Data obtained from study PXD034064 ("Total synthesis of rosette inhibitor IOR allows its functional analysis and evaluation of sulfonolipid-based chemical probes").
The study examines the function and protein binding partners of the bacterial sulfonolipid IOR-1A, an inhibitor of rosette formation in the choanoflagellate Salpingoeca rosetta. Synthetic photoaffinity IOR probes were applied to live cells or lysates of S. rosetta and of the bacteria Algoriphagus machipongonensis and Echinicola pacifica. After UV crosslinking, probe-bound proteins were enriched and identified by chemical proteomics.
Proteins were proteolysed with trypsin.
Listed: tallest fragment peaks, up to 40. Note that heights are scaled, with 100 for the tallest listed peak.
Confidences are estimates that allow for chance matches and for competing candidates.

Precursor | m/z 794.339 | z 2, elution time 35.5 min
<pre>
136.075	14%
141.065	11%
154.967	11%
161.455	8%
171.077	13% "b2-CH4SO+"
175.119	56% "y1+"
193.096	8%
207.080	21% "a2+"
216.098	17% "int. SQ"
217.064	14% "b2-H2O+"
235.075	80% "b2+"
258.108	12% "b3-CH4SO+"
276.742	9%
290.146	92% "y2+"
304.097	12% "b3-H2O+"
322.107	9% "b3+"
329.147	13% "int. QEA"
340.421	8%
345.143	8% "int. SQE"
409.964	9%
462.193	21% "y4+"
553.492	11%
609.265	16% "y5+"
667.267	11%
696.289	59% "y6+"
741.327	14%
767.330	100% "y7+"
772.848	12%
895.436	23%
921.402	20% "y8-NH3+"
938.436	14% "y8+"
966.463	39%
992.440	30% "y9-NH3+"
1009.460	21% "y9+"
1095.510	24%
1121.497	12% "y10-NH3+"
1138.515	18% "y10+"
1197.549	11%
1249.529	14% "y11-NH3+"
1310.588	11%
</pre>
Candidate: M[Oxidation]SSQEAK[Carbamyl]ASFGDDR (90%)
Chemical formula: C62H98N20O27S; Calculated monoisotopic mass: 1586.6631 Da; Explained intensity: 74%; Bond coverage: 11 of 13; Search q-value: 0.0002; Species: Salpingoeca rosetta; Order not shown by the fragments: M1-S2, G11-D12